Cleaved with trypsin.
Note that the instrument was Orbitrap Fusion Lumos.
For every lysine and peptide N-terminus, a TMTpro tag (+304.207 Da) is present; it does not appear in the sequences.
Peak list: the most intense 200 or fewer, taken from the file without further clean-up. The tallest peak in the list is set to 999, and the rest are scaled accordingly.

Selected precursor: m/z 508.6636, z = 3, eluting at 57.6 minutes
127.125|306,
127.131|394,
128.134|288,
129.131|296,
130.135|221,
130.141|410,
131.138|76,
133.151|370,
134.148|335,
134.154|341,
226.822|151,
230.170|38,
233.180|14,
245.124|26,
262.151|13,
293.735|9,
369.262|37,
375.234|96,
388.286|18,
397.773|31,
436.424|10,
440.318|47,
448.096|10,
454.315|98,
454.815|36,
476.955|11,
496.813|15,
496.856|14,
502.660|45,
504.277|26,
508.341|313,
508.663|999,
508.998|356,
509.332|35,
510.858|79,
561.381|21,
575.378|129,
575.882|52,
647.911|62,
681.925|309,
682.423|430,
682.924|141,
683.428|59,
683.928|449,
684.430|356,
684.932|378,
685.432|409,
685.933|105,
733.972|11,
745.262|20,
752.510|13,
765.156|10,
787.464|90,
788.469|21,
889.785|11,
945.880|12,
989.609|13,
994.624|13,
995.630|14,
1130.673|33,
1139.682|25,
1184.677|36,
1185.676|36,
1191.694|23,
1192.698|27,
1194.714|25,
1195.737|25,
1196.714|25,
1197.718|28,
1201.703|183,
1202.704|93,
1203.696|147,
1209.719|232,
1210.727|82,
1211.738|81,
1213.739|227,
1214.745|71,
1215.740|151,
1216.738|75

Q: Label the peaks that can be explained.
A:
mz,ion
262.151,y2
375.234,y3
504.277,y4
787.464,y7
369.262,b1^2
397.773,b2^2
454.315,b3^2
510.858,b4^2
575.378,b5^2
245.124,y2-NH3
502.660,p-H2O^3
508.663,p^3
127.125,reporter ion
127.131,reporter ion
128.134,reporter ion
129.131,reporter ion
130.135,reporter ion
130.141,reporter ion
131.138,reporter ion
133.151,reporter ion
134.148,reporter ion
134.154,reporter ion
454.815,b3^2 M+1
508.998,p^3 M+1
509.332,p^3 M+2
575.882,b5^2 M+1
788.469,y7 M+1

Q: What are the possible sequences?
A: KGIIELSR, 99%

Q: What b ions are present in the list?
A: b1, b2, b3, b4 and b5.

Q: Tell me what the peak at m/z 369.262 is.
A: What appears at m/z 369.262 is b1^2, namely the first residue (K), charge 2+.

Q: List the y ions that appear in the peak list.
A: y2, y3, y4 and y7.

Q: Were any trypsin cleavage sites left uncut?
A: 1, namely after K1.